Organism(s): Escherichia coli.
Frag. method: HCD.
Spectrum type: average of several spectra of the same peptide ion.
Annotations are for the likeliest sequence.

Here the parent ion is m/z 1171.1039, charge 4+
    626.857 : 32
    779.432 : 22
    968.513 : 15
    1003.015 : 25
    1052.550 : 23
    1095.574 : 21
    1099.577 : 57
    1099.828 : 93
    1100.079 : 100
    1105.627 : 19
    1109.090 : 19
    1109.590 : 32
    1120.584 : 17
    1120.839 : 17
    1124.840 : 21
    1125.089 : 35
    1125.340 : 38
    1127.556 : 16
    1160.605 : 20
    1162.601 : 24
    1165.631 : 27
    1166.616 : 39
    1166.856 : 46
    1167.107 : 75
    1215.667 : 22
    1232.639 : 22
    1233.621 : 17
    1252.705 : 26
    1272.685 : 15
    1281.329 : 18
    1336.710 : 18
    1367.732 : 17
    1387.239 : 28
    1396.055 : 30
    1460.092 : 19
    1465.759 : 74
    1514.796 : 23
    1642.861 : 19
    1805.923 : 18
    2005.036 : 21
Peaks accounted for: y7 = 779.432 | y11 = 1252.705 | y11^2+ = 626.857 | y12 +D = 1367.732 | y13 +F = 1514.796 | y14 +Q = 1642.861 | y15 +Y = 1805.923 | y17 +AQ = 2005.036 | y17^2+ = 1003.015 | y18^2+ +V = 1052.550 | y19^2+ +L = 1109.090 | y20^2+ +L = 1165.631 | y22^2+ +DV = 1272.685 | y23^2+ +Q = 1336.710 | y24^2+ +T = 1387.239 | y39^3+ = 1465.759 | y39^4+ = 1099.577 | y40^4+ +T = 1124.840 | y19-H2O^2+ = 1100.079 | p-NH3^4+ = 1166.856 | y39^4+ isotope = 1099.828 | y19^2+ isotope = 1109.590 | y40^4+ isotope = 1125.089 | y40^4+ 2nd isotope = 1125.340 | p-NH3^4+ isotope = 1167.107
Likeliest peptide: NATPITN[+0.9840]KFTNTSGFANKTQDVLLVAQYQFDFGLRPSIAYTK 25%; NATPITNKFTN[+0.9840]TSGFANKTQDVLLVAQYQFDFGLRPSIAYTK 25%; NATPITNKFTNTSGFAN[+0.9840]KTQDVLLVAQYQFDFGLRPSIAYTK 20%; N[+0.9840]ATPITNKFTNTSGFANKTQDVLLVAQYQFDFGLRPSIAYTK 15%
The site of the modification is ambiguous.